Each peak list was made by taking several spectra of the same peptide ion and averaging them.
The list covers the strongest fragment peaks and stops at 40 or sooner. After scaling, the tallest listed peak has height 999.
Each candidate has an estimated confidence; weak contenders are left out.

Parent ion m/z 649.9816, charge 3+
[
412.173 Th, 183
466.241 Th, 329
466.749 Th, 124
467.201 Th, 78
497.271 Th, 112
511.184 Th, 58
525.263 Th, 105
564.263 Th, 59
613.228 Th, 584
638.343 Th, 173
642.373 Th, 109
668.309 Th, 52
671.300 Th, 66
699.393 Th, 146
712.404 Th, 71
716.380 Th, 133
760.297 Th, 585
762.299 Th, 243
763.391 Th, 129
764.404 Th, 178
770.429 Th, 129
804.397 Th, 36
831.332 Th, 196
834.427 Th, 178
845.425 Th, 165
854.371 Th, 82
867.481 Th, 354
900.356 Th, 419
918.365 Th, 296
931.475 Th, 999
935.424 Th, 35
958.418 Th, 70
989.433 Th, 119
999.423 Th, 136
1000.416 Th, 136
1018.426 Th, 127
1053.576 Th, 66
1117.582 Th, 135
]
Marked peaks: 412.173: int(PAGDA), 466.241: y9^2, 466.749: y9^2 M+1, 525.263: int(PAGDAI), 613.228: b6, 642.373: y6-CH4SO, 699.393: y7-CH4SO, 760.297: b7, 763.391: y7, 770.429: y8-CH4SO, 831.332: b8, 834.427: y8, 854.371: b9-CH4SO, 867.481: y9-CH4SO, 900.356: b9-H2O, 918.365: b9, 931.475: y9, 999.423: b10-H2O, 1000.416: b10-H2O M+1, 1053.576: y11-CH4SO, 1117.582: y11
Likeliest peptide: HVGGDM(+15.99)FASVPAGDAILM(+15.99)K, 90%
Modified residues: oxidation on M6 and oxidation on M18 | Molecular formula: C84H134N22O27S2 | Theoretical neutral mass: 1946.9230 Da | Backbone bonds with an ion: 7 of 18 | Source protein: Caffeic acid 3-O-methyltransferase (COMT, Q06509) | Residues: 248-266 | Organism: Zea mays | Order not shown by the fragments: H1-M6, G13-K19

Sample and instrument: The sample comes from Zea mays. Peptide fragmentation: CID.